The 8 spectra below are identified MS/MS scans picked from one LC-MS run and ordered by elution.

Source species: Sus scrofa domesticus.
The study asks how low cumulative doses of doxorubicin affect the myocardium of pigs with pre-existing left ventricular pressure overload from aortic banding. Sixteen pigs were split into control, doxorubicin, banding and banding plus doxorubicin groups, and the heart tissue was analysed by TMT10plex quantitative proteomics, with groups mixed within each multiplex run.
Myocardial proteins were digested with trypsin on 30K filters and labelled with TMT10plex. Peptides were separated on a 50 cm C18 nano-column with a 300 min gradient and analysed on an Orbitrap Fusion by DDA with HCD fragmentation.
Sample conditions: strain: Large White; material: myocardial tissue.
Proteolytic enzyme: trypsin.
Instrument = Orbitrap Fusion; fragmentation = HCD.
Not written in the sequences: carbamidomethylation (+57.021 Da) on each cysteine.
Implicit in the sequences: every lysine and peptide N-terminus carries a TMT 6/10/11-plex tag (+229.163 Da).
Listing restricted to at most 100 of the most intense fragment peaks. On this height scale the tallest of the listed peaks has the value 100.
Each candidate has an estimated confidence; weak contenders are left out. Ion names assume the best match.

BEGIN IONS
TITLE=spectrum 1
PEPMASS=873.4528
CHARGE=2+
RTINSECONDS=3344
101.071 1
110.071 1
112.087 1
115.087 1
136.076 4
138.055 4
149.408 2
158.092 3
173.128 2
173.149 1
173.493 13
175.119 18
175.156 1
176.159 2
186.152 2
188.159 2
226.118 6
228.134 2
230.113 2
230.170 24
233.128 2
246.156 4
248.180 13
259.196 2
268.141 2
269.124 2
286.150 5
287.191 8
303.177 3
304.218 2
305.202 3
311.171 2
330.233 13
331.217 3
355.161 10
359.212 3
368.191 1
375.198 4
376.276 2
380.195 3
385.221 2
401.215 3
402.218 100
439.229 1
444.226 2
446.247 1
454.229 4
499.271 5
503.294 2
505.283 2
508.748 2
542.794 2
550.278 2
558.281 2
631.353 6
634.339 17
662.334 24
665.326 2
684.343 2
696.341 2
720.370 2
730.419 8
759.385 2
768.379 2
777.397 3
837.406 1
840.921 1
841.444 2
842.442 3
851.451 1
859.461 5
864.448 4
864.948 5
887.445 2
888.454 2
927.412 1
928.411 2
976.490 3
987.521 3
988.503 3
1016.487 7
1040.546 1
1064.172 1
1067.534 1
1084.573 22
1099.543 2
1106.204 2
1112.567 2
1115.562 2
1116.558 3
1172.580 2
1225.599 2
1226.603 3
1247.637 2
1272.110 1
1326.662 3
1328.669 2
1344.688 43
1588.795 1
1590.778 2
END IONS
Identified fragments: Q immonium at 101.071; R-NH3 immonium at 112.087; Y immonium at 136.076; y1-NH3 at 158.092; y1 at 175.119; int. PQ at 226.118; int. VQ at 228.134; int. GAT at 230.113; tag ion at 230.170; a1 at 259.196; y2-NH3 at 286.150; b1 at 287.191; y2 at 303.177; int. PQE at 355.161; y3-NH3 at 385.221; b2 at 402.218; int. PQEV at 454.229; b3 at 499.271; y4 at 503.294; y10++ at 542.794; y6 at 631.353; a4 at 634.339; b4 at 662.334; y7 at 730.419; b5 at 759.385; y8-H2O at 841.444; y8-NH3 at 842.442; y8 at 859.461; p-H2O++ at 864.448; p-NH3++ at 864.948; b6 at 887.445; b6 iso1 at 888.454; y9 at 987.521; b7 at 1016.487; y10 at 1084.573; b8 at 1115.562; b9 at 1172.580; b10-H2O at 1225.599; b10-H2O iso1 at 1226.603; y11 at 1247.637; b11-H2O at 1326.662
Possible peptides:
#1 GDPYPQEVGATVQR (0.99)
Modified residues: only the fixed ones
Formula: C73[13C]4H121N20[15N]O25
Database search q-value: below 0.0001

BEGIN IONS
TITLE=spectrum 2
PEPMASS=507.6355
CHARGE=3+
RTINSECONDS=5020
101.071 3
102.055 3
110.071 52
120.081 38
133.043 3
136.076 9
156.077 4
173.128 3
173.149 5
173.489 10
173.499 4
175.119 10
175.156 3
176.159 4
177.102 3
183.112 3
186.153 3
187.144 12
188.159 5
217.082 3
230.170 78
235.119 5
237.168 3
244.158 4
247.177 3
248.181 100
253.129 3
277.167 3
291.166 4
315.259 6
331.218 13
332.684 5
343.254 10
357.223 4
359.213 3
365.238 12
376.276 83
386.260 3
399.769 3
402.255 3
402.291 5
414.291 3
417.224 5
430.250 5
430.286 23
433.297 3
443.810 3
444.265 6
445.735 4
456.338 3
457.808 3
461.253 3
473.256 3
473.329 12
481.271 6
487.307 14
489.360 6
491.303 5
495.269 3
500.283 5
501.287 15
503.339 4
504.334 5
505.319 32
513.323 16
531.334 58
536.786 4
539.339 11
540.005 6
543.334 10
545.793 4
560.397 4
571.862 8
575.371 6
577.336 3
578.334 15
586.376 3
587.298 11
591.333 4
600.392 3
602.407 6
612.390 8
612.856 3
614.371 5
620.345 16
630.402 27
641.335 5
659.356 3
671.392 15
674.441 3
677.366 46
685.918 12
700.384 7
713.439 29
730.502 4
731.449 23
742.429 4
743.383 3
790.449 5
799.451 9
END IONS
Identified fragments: E immonium at 102.055; tag ion at 230.170; y2-H2O++ at 244.158; b1 at 331.218; y1 at 376.276; a2 at 402.291; b2 at 430.286; y2-H2O at 487.307; a3 at 503.339; y2 at 505.319; b3-H2O at 513.323; b3 at 531.334; a4 at 602.407; b4-H2O at 612.390; y3 at 620.345; b4 at 630.402; y4-H2O at 659.356; y4 at 677.366; b5-H2O at 713.439; b5 at 731.449; y5 at 790.449
Possible peptides:
#1 TVTVTLGDEK (0.99)
Modified residues: only the fixed ones
Formula: C61[13C]8H119N13[15N]2O22
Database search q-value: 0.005

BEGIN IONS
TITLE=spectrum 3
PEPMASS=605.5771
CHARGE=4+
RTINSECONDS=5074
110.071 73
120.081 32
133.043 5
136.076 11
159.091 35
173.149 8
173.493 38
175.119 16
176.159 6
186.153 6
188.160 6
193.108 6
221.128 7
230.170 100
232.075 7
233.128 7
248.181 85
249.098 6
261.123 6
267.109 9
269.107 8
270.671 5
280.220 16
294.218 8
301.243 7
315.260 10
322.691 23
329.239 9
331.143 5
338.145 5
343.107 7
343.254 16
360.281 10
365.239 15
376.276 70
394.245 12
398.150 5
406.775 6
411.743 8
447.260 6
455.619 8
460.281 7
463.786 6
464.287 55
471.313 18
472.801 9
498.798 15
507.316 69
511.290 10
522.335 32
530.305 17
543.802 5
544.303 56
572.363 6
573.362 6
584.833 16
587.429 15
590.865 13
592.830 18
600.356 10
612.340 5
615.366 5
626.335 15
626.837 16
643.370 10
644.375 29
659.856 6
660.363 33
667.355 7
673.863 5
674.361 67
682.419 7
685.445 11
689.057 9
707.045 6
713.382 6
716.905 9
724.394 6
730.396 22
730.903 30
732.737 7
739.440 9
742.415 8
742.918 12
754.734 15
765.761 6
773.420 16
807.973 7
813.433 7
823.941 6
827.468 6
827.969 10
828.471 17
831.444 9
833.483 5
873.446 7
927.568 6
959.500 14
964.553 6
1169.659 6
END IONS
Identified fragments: H immonium at 110.071; C(cam) immonium at 133.043; Y immonium at 136.076; W immonium at 159.091; tag ion at 230.170; b1++ at 294.218; y3++ at 322.691; y1 at 376.276; int. EHM at 398.150; b3++ at 406.775; b4++ at 464.287; y2 at 507.316; b5++ at 544.303; b1 at 587.429; b6++ at 592.830; y3 at 644.375; b7++ at 674.361; b8++ at 730.903; y4 at 773.420; b9++ at 823.941; b4 at 927.568; y5 at 959.500
Possible peptides:
#1 KPQDCPYLWEHMK (0.99)
Modified residues: only the fixed ones
Formula: C102[13C]12H174N23[15N]3O27S2
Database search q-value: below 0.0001

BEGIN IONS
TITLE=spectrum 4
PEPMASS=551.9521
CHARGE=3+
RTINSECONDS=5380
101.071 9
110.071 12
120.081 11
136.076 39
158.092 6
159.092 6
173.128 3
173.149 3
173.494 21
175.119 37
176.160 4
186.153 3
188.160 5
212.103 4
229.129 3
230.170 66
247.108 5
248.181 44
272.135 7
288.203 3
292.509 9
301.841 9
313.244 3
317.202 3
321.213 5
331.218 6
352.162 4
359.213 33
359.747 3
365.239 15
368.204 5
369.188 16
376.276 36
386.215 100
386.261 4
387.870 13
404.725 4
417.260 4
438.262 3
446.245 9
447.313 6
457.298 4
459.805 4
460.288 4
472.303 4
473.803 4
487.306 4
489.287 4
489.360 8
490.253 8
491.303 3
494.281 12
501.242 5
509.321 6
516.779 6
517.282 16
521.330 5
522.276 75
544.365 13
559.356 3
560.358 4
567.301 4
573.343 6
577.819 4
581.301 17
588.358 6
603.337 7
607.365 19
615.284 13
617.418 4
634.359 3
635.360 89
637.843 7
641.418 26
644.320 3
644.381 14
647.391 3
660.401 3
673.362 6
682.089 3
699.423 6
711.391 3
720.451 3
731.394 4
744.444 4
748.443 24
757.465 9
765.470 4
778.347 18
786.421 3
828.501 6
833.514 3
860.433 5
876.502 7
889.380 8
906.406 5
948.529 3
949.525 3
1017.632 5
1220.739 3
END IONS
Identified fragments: Q immonium at 101.071; Y immonium at 136.076; y1-NH3 at 158.092; y1 at 175.119; int. PN at 212.103; tag ion at 230.170; y2-NH3 at 272.135; a1 at 331.218; b1 at 359.213; y3-H2O at 368.204; y3-NH3 at 369.188; y3 at 386.215; a2 at 494.281; y4 at 501.242; b2 at 522.276; a3 at 607.365; y5 at 615.284; b3 at 635.360; a4 at 720.451; b4 at 748.443; y6 at 778.347; b5 at 876.502; y7-NH3 at 889.380; y7 at 906.406
Possible peptides:
#1 EYLLQYNDPNR (0.99)
Modified residues: only the fixed ones
Formula: C71[13C]4H113N18[15N]O23
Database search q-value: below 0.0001

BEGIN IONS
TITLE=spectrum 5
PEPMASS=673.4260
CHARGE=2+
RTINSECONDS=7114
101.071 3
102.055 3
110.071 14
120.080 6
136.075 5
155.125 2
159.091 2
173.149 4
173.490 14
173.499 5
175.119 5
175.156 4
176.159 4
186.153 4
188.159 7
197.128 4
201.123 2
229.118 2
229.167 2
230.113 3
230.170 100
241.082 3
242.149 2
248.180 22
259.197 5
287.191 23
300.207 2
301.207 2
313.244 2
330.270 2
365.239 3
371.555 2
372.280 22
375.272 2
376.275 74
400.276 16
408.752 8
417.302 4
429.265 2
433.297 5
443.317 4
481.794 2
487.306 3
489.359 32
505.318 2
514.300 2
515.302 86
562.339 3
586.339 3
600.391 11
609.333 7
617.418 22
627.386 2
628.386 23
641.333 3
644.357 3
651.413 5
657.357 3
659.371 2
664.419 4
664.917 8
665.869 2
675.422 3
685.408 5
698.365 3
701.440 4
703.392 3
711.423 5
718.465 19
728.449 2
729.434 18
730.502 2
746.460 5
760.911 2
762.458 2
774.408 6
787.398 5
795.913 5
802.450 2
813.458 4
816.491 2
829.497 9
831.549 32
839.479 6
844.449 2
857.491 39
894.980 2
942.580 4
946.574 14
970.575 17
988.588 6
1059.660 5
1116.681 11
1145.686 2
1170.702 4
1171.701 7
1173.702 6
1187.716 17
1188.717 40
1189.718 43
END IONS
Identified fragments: Q immonium at 101.071; int. ID-CO at 201.123; int. ID at 229.118; int. TQ at 230.113; tag ion at 230.170; int. QI at 242.149; a1 at 259.197; b1 at 287.191; a2 at 372.280; y1 at 376.275; b2 at 400.276; a3 at 487.306; y2 at 489.359; b3 at 515.302; y3-NH3 at 600.391; y3 at 617.418; b4 at 628.386; p-H2O++ at 664.419; p-NH3++ at 664.917; y4-NH3 at 701.440; b5-H2O at 711.423; y4 at 718.465; b5 at 729.434; a6 at 829.497; y5 at 831.549; b6-H2O at 839.479; b6 at 857.491; a7 at 942.580; y6 at 946.574; b7 at 970.575; y7 at 1059.660
Possible peptides:
#1 GIDLTQIK (0.99)
Modified residues: only the fixed ones
Formula: C55[13C]8H110N12[15N]2O17
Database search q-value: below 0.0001

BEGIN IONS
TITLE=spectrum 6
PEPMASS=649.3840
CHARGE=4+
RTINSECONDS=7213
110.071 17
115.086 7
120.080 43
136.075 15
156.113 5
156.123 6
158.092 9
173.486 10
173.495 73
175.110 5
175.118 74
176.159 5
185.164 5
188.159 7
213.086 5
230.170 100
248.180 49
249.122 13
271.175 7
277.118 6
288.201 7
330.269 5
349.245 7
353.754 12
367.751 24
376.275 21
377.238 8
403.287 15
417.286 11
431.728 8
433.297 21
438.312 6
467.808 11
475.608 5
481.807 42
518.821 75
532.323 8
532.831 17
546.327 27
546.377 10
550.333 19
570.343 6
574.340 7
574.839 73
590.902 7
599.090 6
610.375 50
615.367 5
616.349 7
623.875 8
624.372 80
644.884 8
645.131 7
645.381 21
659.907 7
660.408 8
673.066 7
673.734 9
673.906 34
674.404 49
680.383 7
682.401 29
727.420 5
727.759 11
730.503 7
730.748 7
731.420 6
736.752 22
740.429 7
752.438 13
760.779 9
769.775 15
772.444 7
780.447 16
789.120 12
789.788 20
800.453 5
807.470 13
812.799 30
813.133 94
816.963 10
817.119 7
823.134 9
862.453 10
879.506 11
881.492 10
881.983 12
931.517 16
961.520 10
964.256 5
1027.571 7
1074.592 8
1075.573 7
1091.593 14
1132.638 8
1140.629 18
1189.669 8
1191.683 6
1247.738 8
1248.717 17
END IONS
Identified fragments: F immonium at 120.080; Y immonium at 136.075; y1-NH3 at 158.092; y1 at 175.118; int. PD at 213.086; tag ion at 230.170; y2-NH3 at 271.175; y2 at 288.201; a1 at 349.245; b2++ at 367.751; b1 at 377.238; b3++ at 417.286; b4++ at 481.807; y6++ at 518.821; y4-H2O at 532.323; b5++ at 546.327; y4 at 550.333; int. PDK at 570.343; b6++ at 574.839; b7-H2O++ at 615.367; y8-NH3++ at 616.349; b7++ at 624.372; p-H2O++++ at 644.884; p-NH3++++ at 645.131; b8++ at 673.906; b8++ iso1 at 674.404; b12+++ at 682.401; b13+++ at 736.752; y11++ at 752.438; b14+++ at 769.775; b15+++ at 807.470; y12++ at 816.963; int. PDKEY at 862.453; int. PDKEYV at 961.520; b7 at 1247.738; y8 at 1248.717
Possible peptides:
#1 FKVEEGVVPDKEYVLR (0.99)
Modified residues: only the fixed ones
Formula: C112[13C]12H199N24[15N]3O32
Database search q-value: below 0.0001

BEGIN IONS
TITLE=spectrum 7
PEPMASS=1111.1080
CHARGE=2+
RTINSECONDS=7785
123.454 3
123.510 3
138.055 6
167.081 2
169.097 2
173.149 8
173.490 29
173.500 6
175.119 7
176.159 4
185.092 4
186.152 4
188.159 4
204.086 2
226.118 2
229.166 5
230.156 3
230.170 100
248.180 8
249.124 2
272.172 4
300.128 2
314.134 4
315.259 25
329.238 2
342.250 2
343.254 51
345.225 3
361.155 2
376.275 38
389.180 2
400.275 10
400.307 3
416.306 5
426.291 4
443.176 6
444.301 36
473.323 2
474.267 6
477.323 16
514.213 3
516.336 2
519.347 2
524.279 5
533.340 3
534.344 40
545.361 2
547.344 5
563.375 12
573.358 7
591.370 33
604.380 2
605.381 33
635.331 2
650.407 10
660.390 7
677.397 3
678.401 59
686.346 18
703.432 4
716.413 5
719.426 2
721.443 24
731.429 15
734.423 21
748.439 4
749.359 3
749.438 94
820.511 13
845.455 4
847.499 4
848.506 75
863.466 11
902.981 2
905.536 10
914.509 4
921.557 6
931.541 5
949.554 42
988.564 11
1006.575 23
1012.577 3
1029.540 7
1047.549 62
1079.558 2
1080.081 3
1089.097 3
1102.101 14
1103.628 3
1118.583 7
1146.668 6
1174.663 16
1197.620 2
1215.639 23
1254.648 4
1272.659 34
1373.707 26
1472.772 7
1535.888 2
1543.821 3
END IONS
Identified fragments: int. PS-H2O at 167.081; int. PA at 169.097; int. PS at 185.092; int. GPA at 226.118; tag ion at 230.170; int. TF at 249.124; int. PSE at 314.134; a1 at 315.259; b1 at 343.254; y1 at 376.275; a2 at 416.306; b2-H2O at 426.291; int. PSEE at 443.176; b2 at 444.301; y2 at 477.323; int. PSEEA at 514.213; y3-H2O at 516.336; y3 at 534.344; a3 at 563.375; b3-H2O at 573.358; b3 at 591.370; y4 at 605.381; a4 at 650.407; b4-H2O at 660.390; b4 at 678.401; y5-H2O at 716.413; a5 at 721.443; b5-H2O at 731.429; y5 at 734.423; b5 at 749.438; a6 at 820.511; y6-H2O at 845.455; b6 at 848.506; y6 at 863.466; a7 at 921.557; b7-H2O at 931.541; b7 at 949.554; b8-H2O at 988.564; b8 at 1006.575; y8-H2O at 1029.540; y8 at 1047.549; p-H2O++ at 1102.101; b9 at 1103.628; y9 at 1118.583; a10 at 1146.668; b10 at 1174.663; y10-H2O at 1197.620; y10 at 1215.639; y11-H2O at 1254.648; y11 at 1272.659; y12 at 1373.707; y13 at 1472.772; y14 at 1543.821
Possible peptides:
#1 LTFSAVTGPAPSEEAGTK (0.99)
Modified residues: only the fixed ones
Formula: C93[13C]8H163N21[15N]2O32
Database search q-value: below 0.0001

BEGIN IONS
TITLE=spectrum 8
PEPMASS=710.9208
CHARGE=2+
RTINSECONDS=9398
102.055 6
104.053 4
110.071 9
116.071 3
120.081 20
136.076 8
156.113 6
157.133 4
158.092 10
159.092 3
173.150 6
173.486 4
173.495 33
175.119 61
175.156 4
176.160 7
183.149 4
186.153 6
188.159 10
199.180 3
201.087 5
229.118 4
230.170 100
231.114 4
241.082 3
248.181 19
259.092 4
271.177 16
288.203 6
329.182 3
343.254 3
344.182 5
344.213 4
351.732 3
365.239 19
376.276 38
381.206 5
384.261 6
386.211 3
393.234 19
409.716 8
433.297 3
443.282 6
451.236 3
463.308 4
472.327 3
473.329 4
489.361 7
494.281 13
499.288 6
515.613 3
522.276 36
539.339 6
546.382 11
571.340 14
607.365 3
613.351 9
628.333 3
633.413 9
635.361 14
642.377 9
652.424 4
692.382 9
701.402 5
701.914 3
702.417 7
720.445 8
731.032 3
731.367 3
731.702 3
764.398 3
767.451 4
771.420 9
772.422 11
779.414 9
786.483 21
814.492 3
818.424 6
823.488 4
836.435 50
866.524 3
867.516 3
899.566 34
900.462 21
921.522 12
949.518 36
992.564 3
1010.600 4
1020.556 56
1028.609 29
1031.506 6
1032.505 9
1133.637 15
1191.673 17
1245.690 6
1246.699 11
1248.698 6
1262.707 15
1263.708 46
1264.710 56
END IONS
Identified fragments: E immonium at 102.055; Y immonium at 136.076; y1-NH3 at 158.092; y1 at 175.119; tag ion at 230.170; y2-NH3 at 271.177; y2 at 288.203; int. SGLA at 329.182; y7++ at 365.239; y3-NH3 at 384.261; b1 at 393.234; y4 at 472.327; a2 at 494.281; b2 at 522.276; a3 at 607.365; b3 at 635.361; b4 at 692.382; p-H2O++ at 701.914; b5 at 779.414; y8 at 786.483; b6-H2O at 818.424; b6 at 836.435; y9 at 899.566; a7 at 921.522; b7 at 949.518; a8 at 992.564; y10-H2O at 1010.600; b8 at 1020.556; y10 at 1028.609; b9 at 1133.637
Possible peptides:
#1 YELGSGLAILR (0.99)
Modified residues: only the fixed ones
Formula: C62[13C]4H110N15[15N]O18
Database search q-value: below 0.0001
Likely also present: NVQAEEMVEFSSGLK, charge 3, m/z 709.38; its peaks: y1 at 376.276; b2 at 443.282; y2 at 489.361; y3 at 546.382; b3 at 571.340; y4 at 633.413; b4 at 642.377; y5 at 720.445; b5 at 771.420; y6 at 867.516; b6 at 900.462; b7 at 1031.506